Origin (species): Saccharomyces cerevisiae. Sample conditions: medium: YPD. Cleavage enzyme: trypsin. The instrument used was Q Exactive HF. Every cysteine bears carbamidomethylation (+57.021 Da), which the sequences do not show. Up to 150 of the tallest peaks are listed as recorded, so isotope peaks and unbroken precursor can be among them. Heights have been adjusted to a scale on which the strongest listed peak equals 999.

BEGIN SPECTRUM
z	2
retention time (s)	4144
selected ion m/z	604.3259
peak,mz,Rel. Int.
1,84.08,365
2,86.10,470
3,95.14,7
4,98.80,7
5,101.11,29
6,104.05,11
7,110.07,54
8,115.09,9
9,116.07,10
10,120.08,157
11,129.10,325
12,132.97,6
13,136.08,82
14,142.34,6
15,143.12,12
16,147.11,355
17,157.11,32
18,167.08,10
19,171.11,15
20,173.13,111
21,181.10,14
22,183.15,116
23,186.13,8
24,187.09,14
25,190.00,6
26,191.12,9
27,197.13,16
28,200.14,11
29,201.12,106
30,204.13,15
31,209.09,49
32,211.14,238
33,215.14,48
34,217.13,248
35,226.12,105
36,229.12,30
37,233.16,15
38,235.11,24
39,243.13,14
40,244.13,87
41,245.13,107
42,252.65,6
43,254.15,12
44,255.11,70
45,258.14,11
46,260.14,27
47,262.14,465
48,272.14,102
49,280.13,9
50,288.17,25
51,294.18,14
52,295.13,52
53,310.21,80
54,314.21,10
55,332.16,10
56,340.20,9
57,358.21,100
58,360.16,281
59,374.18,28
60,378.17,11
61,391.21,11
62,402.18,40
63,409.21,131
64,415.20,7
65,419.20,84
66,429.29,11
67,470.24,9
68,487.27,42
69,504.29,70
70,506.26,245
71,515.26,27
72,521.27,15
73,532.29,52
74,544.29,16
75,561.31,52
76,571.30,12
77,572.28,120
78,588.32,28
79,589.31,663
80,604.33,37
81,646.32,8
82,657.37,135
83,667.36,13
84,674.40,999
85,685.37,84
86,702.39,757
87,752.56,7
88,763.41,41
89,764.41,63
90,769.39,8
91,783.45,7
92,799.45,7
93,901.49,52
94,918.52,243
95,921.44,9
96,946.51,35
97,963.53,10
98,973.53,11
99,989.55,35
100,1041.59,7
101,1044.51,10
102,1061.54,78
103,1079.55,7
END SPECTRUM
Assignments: y_1 +K (147.11) | y_2 +D (262.14) | y_3 +F (409.21) | y_4 +P (506.26) | b_2 +RD (272.14) | b_3 +F (419.20) | b_4 +I (532.29) | b_5 +G (589.31) | b_6 +L (702.39) | b_7 +P (799.45) | b_8 +F (946.51) | b_9 +D (1061.54) | y_1-18 (129.10) | y_2-18 (244.13) | b_2-17 (255.11) | b_3-17 (402.18) | b_4-17 (515.26) | b_5-18 (571.30) | b_5-17 (572.28) | b_6-17 (685.37) | b_9-17 (1044.51) | a_3 (391.21) | a_4 (504.29) | a_5 (561.31) | a_6 (674.40) | a_8 (918.52) | precursor^2 (604.33) | internal-IG-28 (143.12) | internal-IG (171.11) | internal-LP-28 (183.15) | internal-LP (211.14) | internal-PF-28 (217.13) | internal-PF (245.13) | internal-PFD (360.16) | K-17 immonium (84.08) | L/I immonium (86.10) | K immonium (101.11) | F immonium (120.08)
Best hit: RDFIGLPFDK
How sure: 99%
Mods: none
Theoretical neutral mass: 1206.6397 Da
Matched intensity: 80%
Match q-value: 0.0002
Peptide ends: one end was not made by the enzyme